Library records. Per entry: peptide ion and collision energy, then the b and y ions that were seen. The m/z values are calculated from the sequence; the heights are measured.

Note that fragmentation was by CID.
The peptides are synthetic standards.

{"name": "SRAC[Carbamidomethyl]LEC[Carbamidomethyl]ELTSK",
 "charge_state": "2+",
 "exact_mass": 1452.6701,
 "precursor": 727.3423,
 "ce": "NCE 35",
 "mz": [234.145, 244.140, 315.178, 335.193, 359.171, 369.179, 439.186, 448.277, 475.208, 490.242, 503.708, 560.250, 570.257, 577.319, 588.292, 605.776, 610.774, 654.290, 683.826, 717.335, 737.350, 866.392, 877.365, 979.477, 1006.408, 1119.492, 1139.507, 1210.544, 1220.540, 1307.572],
 "y": [1746, 562, 327, 3003, 127, 91, 317, 2659, 712, 205, 1099, 1676, 92, 765, 2122, 754, 2047, 361, 346, 9277, 1979, 1655, 1794, 1843, 10000, 8198, 579, 2173, 5957, 2944],
 "ion": ["y2", "b2", "b3", "y3", "b6²⁺", "y6²⁺", "b7²⁺", "y4", "b4", "y8²⁺", "b8²⁺", "b9²⁺", "y9²⁺", "y5", "b5", "y10²⁺", "b10²⁺", "b11²⁺", "y11²⁺", "b6", "y6", "y7", "b7", "y8", "b8", "b9", "y9", "y10", "b10", "b11"]}

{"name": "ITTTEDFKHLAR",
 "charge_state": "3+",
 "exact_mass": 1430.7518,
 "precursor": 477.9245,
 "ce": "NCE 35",
 "mz": [175.119, 215.139, 246.156, 248.653, 316.187, 359.240, 386.235, 417.234, 443.748, 468.737, 496.299, 508.270, 537.267, 546.277, 558.793, 593.809, 609.317, 624.394, 629.327, 659.841, 661.304, 771.462, 808.372, 886.489, 936.467, 1015.532, 1073.526],
 "y": [102, 721, 39, 165, 13, 68, 1194, 59, 635, 144, 229, 159, 211, 2437, 684, 233, 10000, 49, 62, 4126, 526, 45, 17, 2, 13, 5, 5],
 "ion": ["y1", "b2", "y2", "y4²⁺", "b3", "y3", "y6²⁺", "b4", "y7²⁺", "b8²⁺", "y4", "y8²⁺", "b9²⁺", "b5", "y9²⁺", "b10²⁺", "y10²⁺", "y5", "b11²⁺", "y11²⁺", "b6", "y6", "b7", "y7", "b8", "y8", "b9"]}

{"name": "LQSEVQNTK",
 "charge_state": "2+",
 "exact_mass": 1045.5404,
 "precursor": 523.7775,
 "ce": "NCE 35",
 "mz": [147.113, 242.150, 248.160, 295.169, 329.182, 359.690, 362.203, 403.206, 458.225, 467.235, 490.262, 557.293, 589.330, 685.352, 718.373, 799.394, 805.405, 900.442, 933.464],
 "y": [2, 2812, 133, 41, 310, 20, 471, 36, 721, 677, 765, 252, 885, 282, 937, 82, 10000, 86, 90],
 "ion": ["y1", "b2", "y2", "y5²⁺", "b3", "y6²⁺", "y3", "y7²⁺", "b4", "y8²⁺", "y4", "b5", "y5", "b6", "y6", "b7", "y7", "b8", "y8"]}

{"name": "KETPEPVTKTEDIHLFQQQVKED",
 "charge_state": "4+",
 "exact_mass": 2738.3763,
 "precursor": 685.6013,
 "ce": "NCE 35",
 "mz": [196.095, 228.626, 258.145, 263.087, 293.148, 309.658, 337.522, 341.674, 359.193, 371.205, 373.688, 391.182, 391.208, 414.219, 424.551, 437.717, 441.732, 452.561, 456.245, 462.245, 490.251, 490.256, 500.588, 505.779, 511.251, 543.602, 556.303, 567.793, 577.285, 585.288, 618.309, 619.983, 620.825, 622.660, 636.323, 653.665, 678.338, 682.341, 686.688, 692.865, 708.032, 719.039, 734.880, 746.368, 762.053, 781.409, 783.741, 803.410, 814.899, 859.952, 865.423, 869.454, 874.427, 882.457, 929.471, 933.486, 979.995, 997.515, 1010.552, 1021.495, 1029.529, 1061.544, 1078.055, 1111.599, 1125.574, 1134.579, 1142.576, 1175.108, 1191.103, 1240.642, 1241.627, 1271.638, 1303.677, 1355.669, 1384.722, 1468.753, 1499.749, 1605.812, 1628.792, 1718.896, 1729.839, 1865.964, 1994.023],
 "y": [13, 223, 443, 298, 52, 29, 21, 300, 627, 45, 175, 2457, 2457, 33, 84, 83, 126, 32, 268, 65, 900, 900, 59, 59, 519, 98, 588, 1157, 338, 3054, 1068, 652, 701, 853, 731, 737, 14, 1, 68, 8389, 1549, 3730, 1326, 1157, 60, 1938, 4087, 2654, 466, 1025, 10000, 941, 1331, 2084, 1011, 1279, 1226, 2517, 639, 3091, 461, 1053, 2076, 856, 1339, 2120, 124, 1863, 837, 135, 80, 100, 5, 34, 61, 42, 15, 1, 10, 4, 9, 2, 1],
 "ion": ["y3²⁺", "b4²⁺", "b2", "y2", "b5²⁺", "y5²⁺", "b9³⁺", "b6²⁺", "b3", "b10³⁺", "y6²⁺", "y3", "b7²⁺", "b11³⁺", "y10³⁺", "y7²⁺", "b8²⁺", "b12³⁺", "b4", "y11³⁺", "y4", "b13³⁺", "y12³⁺", "b9²⁺", "y8²⁺", "y13³⁺", "b10²⁺", "y9²⁺", "y14³⁺", "b5", "y5", "y15³⁺", "b11²⁺", "b16³⁺", "y10²⁺", "y16³⁺", "b12²⁺", "b6", "y17³⁺", "y11²⁺", "b18³⁺", "y18³⁺", "b13²⁺", "y6", "y19³⁺", "b7", "b20³⁺", "b14²⁺", "y13²⁺", "b15²⁺", "y14²⁺", "b22³⁺", "y7", "b8", "y15²⁺", "b16²⁺", "y16²⁺", "b17²⁺", "b9", "y8", "y17²⁺", "b18²⁺", "y18²⁺", "b10", "b19²⁺", "y9", "y19²⁺", "b20²⁺", "y20²⁺", "b11", "y21²⁺", "y10", "b22²⁺", "b12", "y11", "b13", "y12", "b14", "y13", "b15", "y14", "b16", "b17"]}

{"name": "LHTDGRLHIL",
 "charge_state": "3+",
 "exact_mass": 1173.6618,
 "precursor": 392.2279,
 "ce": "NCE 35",
 "mz": [126.079, 132.102, 234.116, 245.186, 248.168, 251.150, 326.219, 340.677, 352.198, 354.729, 397.219, 412.243, 462.767, 465.749, 467.225, 495.329, 522.291, 524.246, 531.296, 651.430, 680.347, 708.452, 793.432, 823.478, 924.526, 930.490],
 "y": [1, 250, 420, 587, 19, 1744, 129, 213, 138, 10000, 178, 136, 2269, 5244, 1666, 86, 1906, 126, 2246, 61, 237, 36, 66, 20, 7, 15],
 "ion": ["b2²⁺", "y1", "b4²⁺", "y2", "y4²⁺", "b2", "y5²⁺", "b6²⁺", "b3", "y6²⁺", "b7²⁺", "y7²⁺", "y8²⁺", "b8²⁺", "b4", "y4", "b9²⁺", "b5", "y9²⁺", "y5", "b6", "y6", "b7", "y7", "y8", "b8"]}

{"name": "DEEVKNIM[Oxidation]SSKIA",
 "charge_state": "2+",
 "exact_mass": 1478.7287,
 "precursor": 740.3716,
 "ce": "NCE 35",
 "mz": [245.077, 326.670, 331.234, 358.167, 374.119, 383.212, 418.266, 440.234, 473.188, 488.226, 504.281, 505.298, 553.816, 575.258, 601.283, 618.337, 639.306, 652.333, 682.858, 695.848, 715.326, 765.417, 828.410, 879.460, 975.445, 1007.555, 1062.477, 1106.624, 1149.509, 1235.666, 1277.604, 1390.688],
 "y": [794, 2, 324, 51, 2219, 6, 176, 26, 1368, 117, 194, 509, 1169, 30, 184, 985, 1030, 739, 2817, 10000, 496, 350, 1100, 1697, 1289, 1522, 653, 461, 1973, 117, 1184, 2],
 "ion": ["b2", "y6²⁺", "y3", "b6²⁺", "b3", "y7²⁺", "y4", "y8²⁺", "b4", "b8²⁺", "y9²⁺", "y5", "y10²⁺", "b10²⁺", "b5", "y11²⁺", "b11²⁺", "y6", "y12²⁺", "b12²⁺", "b6", "y7", "b7", "y8", "b8", "y9", "b9", "y10", "b10", "y11", "b11", "b12"]}